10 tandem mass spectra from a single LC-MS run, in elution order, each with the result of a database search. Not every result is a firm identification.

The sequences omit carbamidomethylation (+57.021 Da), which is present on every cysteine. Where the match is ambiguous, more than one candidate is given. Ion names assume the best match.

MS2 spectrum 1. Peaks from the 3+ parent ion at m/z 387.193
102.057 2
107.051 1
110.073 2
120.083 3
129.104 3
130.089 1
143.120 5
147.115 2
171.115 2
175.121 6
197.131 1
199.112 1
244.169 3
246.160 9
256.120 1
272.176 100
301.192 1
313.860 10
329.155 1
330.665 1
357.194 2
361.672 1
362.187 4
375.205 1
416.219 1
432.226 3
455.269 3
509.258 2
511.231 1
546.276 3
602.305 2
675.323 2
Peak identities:
y1 +R: 175.121
y2 +A: 246.160
y3 +E: 375.205
y4 +G: 432.226
y3-H2O: 357.194
b3-H2O: 362.187
b4-H2O: 509.258
a1: 102.057
Imm-H: 110.073
Imm-F: 120.083
Top hit: EIHFSNGEAR (prob. 0.90)
Monoisotopic mass: 1158.5418 Da
Backbone bonds with an ion: 4 of 9
Observed mass: 1158.557 Da

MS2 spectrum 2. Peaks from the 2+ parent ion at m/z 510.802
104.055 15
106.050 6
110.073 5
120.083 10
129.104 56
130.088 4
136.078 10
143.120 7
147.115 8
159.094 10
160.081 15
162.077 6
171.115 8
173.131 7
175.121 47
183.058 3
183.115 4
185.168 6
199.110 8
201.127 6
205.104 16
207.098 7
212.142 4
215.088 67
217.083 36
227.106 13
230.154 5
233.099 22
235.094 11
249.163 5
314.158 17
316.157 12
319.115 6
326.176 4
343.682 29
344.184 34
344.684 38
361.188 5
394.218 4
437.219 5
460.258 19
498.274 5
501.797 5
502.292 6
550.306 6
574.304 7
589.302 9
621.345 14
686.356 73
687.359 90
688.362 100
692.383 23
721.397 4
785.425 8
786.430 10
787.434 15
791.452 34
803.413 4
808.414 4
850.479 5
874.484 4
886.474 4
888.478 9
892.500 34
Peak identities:
y1 +R: 175.121
y3 +FD: 437.219
y4 +I: 550.306
y5 +A: 621.345
y6 +A: 692.383
y7 +V: 791.452
y8 +T: 892.500
b2 +KT: 230.154
y8-H2O: 874.484
b2-H2O: 212.142
prec-H2O^2+: 501.797
prec-NH3^2+: 502.292
Imm-F: 120.083
Top hit: KTVAAIFDR (prob. 0.99)
Monoisotopic mass: 1019.5764 Da
Backbone bonds with an ion: 7 of 8
Observed mass: 1019.589 Da
Probably mixed in: MTVPEVADR (2+, m/z 509.26): b2 233.099, y3 361.188, y4 460.258, y5 589.302, y6 686.356, y7 785.425, y8 886.474

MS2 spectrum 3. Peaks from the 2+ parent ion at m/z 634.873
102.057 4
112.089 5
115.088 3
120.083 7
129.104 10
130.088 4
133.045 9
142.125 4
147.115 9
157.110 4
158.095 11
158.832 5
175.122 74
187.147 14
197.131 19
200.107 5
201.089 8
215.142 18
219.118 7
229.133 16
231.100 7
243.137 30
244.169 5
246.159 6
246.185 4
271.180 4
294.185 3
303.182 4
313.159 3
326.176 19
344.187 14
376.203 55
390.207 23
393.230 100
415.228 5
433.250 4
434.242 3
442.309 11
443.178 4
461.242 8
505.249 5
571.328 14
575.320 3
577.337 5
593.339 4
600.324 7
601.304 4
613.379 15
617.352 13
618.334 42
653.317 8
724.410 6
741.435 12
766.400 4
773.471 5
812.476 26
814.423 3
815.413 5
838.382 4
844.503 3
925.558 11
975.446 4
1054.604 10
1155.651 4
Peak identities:
y1 +K: 147.115
y2 +V: 246.185
y4 +PV: 442.309
y6 +GN: 613.379
y7 +Q: 741.435
y8 +A: 812.476
y9 +L: 925.558
y10 +E: 1054.604
y11 +T: 1155.651
b2 +IT: 215.142
b3 +E: 344.187
y1-H2O: 129.104
y1-NH3: 130.088
y7-NH3: 724.410
b2-H2O: 197.131
b3-H2O: 326.176
a2: 187.147
internal TELA: 415.228
Imm-E: 102.057
Top hit: ITELAQGNPVVK (prob. 0.99)
Monoisotopic mass: 1267.7136 Da
Backbone bonds with an ion: 9 of 11
Observed mass: 1267.731 Da

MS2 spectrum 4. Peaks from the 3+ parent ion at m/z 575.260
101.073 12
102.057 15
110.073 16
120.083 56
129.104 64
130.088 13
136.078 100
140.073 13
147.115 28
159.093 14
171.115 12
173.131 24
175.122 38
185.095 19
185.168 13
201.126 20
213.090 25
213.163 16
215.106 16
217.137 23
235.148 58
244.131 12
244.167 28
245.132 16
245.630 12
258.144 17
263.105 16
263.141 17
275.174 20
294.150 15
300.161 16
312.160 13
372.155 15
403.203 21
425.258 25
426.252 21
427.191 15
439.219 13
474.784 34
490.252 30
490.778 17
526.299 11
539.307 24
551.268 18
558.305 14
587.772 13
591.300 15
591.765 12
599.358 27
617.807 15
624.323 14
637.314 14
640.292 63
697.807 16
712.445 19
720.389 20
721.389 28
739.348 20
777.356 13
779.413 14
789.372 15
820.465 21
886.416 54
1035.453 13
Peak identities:
y3 +HES: 372.155
y9: 1035.453
y10^2+ +F: 591.765
y11^2+ +P: 640.292
y12^2+ +D: 697.807
b2-H2O: 213.090
b3-H2O: 312.160
b4-H2O: 427.191
a1: 102.057
Imm-H: 110.073
Imm-F: 120.083
Imm-Y: 136.078
Top hit: ETVDPFEEGGYKHES (prob. 0.90)
Monoisotopic mass: 1722.7373 Da
Backbone bonds with an ion: 5 of 14
Observed mass: 1722.758 Da

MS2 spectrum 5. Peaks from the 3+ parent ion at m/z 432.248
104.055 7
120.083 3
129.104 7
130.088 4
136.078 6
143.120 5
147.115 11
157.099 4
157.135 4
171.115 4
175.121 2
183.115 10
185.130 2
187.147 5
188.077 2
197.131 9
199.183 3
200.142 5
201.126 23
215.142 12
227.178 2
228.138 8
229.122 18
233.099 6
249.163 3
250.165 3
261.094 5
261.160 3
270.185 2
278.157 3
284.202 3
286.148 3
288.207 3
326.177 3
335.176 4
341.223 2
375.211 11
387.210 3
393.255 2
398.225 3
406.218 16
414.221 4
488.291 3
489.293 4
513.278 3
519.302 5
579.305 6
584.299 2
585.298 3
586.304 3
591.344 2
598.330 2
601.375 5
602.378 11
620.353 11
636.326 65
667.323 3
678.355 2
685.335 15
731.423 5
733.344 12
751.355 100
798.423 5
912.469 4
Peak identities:
y1 +K: 147.115
y2 +N: 261.160
y3 +H: 398.225
y6 +GTE: 685.335
y7 +I: 798.423
y8 +N: 912.469
y9^2+ +L: 513.278
y11^2+ +GL: 598.330
b2 +VG: 157.099
b3 +L: 270.185
y1-NH3: 130.088
y6-H2O: 667.323
a2: 129.104
Top hit: VGLLNIGTEHNK (prob. 0.90)
Monoisotopic mass: 1293.7041 Da
Backbone bonds with an ion: 9 of 11
Observed mass: 1293.722 Da

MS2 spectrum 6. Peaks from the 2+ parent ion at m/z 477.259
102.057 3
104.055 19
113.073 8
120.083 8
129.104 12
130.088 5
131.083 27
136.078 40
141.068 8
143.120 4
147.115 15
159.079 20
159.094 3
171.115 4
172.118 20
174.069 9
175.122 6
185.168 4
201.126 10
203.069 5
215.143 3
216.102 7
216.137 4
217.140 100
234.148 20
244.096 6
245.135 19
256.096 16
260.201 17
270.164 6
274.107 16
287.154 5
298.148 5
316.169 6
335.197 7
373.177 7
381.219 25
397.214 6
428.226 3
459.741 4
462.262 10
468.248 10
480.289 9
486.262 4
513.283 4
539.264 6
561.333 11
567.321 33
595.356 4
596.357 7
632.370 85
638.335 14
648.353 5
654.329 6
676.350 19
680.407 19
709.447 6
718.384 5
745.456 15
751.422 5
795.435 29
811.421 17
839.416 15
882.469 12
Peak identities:
y1 +K: 147.115
y2 +S: 234.148
y3 +F: 381.219
y4 +V: 480.289
y5 +S: 567.321
y6 +L: 680.407
y7 +D: 795.435
y8 +S: 882.469
b2 +AS: 159.079
b3 +D: 274.107
y1-H2O: 129.104
y1-NH3: 130.088
y2-H2O: 216.137
b2-H2O: 141.068
b3-H2O: 256.096
a2: 131.083
prec-H2O^2+: 468.248
Imm-F: 120.083
Top hit: ASDLSVFSK (prob. 0.99)
Monoisotopic mass: 952.4866 Da
Backbone bonds with an ion: 8 of 8
Observed mass: 952.503 Da

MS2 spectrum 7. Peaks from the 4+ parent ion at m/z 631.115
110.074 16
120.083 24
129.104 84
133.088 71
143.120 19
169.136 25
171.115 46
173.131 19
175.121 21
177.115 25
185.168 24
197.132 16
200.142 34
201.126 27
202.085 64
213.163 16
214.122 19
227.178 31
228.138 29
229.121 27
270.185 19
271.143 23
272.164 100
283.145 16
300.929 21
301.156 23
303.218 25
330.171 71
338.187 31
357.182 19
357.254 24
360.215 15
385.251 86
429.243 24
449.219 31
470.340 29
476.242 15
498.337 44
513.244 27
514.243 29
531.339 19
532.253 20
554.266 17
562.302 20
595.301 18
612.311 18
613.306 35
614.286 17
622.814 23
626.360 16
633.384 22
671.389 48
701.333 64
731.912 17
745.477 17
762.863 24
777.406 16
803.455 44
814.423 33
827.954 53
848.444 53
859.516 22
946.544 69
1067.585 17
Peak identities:
y2 +RK: 303.218
y7: 859.516
y8 +S: 946.544
y12^2+: 671.389
y15^2+ +PTD: 827.954
y22^3+: 803.455
b2 +IG: 171.115
b3 +V: 270.185
b6 +NLE: 626.360
b14^2+: 731.912
y1-H2O: 129.104
a2: 143.120
Top hit: IGVNLELKPTDPNALSNITLDRK (prob. 0.90)
Monoisotopic mass: 2520.3912 Da
Backbone bonds with an ion: 10 of 22
Observed mass: 2520.431 Da

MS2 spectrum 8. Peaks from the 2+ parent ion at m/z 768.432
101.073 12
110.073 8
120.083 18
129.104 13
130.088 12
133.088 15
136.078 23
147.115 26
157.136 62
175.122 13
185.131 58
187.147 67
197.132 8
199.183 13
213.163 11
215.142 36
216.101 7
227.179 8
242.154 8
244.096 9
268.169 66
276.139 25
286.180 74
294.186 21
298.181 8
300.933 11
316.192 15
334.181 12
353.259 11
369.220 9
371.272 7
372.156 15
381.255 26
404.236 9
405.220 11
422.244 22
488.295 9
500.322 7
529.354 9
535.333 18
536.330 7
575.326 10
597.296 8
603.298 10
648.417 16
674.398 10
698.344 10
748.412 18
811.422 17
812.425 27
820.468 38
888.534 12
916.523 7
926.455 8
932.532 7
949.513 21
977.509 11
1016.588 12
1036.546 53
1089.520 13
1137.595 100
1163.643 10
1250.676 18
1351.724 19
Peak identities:
y1 +K: 147.115
y2 +F: 294.186
y3 +Q: 422.244
y4 +L: 535.333
y5 +L: 648.417
y7 +GD: 820.468
y8 +E: 949.513
y9 +S: 1036.546
y10 +T: 1137.595
y11 +I: 1250.676
y12 +T: 1351.724
b2 +AI: 185.131
b3 +T: 286.180
y1-H2O: 129.104
y1-NH3: 130.088
y3-H2O: 404.236
y3-NH3: 405.220
b3-H2O: 268.169
b4-H2O: 381.255
a2: 157.136
internal IT-CO: 187.147
internal IT-H2O: 197.132
internal LL-CO: 199.183
internal IT: 215.142
internal LL: 227.179
internal LQ: 242.154
internal QF: 276.139
internal TIT-H2O: 298.181
internal TIT: 316.192
Imm-Q: 101.073
Imm-F: 120.083
Top hit: AITITSEGDLLQFK (prob. 0.99)
Monoisotopic mass: 1534.8243 Da
Backbone bonds with an ion: 11 of 13
Observed mass: 1534.849 Da

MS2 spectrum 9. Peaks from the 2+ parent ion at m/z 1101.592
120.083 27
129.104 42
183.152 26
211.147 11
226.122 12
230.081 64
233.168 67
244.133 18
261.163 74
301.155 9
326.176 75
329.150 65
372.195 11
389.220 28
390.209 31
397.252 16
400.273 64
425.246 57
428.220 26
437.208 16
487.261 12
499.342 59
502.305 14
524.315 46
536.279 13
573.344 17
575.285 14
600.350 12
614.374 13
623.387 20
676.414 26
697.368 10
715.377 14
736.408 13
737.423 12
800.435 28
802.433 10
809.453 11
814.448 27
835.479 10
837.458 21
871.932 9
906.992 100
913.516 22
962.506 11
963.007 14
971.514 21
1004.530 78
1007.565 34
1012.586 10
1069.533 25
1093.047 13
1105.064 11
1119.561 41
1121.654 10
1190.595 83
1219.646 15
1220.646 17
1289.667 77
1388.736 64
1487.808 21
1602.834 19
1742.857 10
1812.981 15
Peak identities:
y3 +PRK: 400.273
y4 +V: 499.342
y5 +D: 614.374
y7 +GE: 800.435
y9 +GF: 1004.530
y10 +D: 1119.561
y11 +A: 1190.595
y12 +V: 1289.667
y13 +V: 1388.736
y14 +V: 1487.808
y15 +D: 1602.834
y17 +PI: 1812.981
y17^2+: 906.992
y18^2+ +E: 971.514
b2 +FL: 261.163
b3 +E: 390.209
b4 +P: 487.261
b5 +I: 600.350
b6 +D: 715.377
b7 +V: 814.448
b8 +V: 913.516
b9 +V: 1012.586
y1-H2O: 129.104
y18-H2O^2+: 962.506
y18-NH3^2+: 963.007
b3-H2O: 372.195
b6-H2O: 697.368
a2: 233.168
internal PI-CO: 183.152
internal PI: 211.147
internal PID: 326.176
internal PIDV: 425.246
internal PIDVV: 524.315
internal PIDVVV: 623.387
Imm-F: 120.083
Top hit: FLEPIDVVVADGFGEDVPRK (prob. 0.99)
Monoisotopic mass: 2201.1368 Da
Backbone bonds with an ion: 14 of 19
Observed mass: 2201.169 Da

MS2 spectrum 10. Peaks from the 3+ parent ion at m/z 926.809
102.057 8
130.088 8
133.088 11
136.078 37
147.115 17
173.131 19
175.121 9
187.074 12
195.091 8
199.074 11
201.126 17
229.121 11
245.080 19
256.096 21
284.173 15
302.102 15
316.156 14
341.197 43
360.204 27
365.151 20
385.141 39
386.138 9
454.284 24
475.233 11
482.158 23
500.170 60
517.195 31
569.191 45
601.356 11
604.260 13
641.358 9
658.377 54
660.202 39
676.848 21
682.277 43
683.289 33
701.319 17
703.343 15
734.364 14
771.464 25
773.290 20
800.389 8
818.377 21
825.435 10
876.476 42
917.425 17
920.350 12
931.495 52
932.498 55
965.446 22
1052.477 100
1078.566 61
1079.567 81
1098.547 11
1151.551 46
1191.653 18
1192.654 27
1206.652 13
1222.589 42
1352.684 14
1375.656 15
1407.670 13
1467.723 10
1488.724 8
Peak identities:
y1 +K: 147.115
b2 +LD: 229.121
y1-NH3: 130.088
a2: 201.126
Imm-Y: 136.078
Top hit: LDYDTSGLIVLTNDGDFANILM(+15.99)HPK (prob. 0.60)
Observed mass: 2777.405 Da

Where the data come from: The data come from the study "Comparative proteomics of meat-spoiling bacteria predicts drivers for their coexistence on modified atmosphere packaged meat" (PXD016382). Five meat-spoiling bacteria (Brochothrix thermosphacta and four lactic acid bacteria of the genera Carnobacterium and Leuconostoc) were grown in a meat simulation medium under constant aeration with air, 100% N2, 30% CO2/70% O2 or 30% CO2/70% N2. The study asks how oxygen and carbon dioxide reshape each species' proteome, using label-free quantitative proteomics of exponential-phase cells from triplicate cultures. Sample conditions: material: bacterial cells; medium: meat simulation medium; time: exponential growth phase. The digestion used trypsin. Acquired on Q Exactive HF-X with HCD.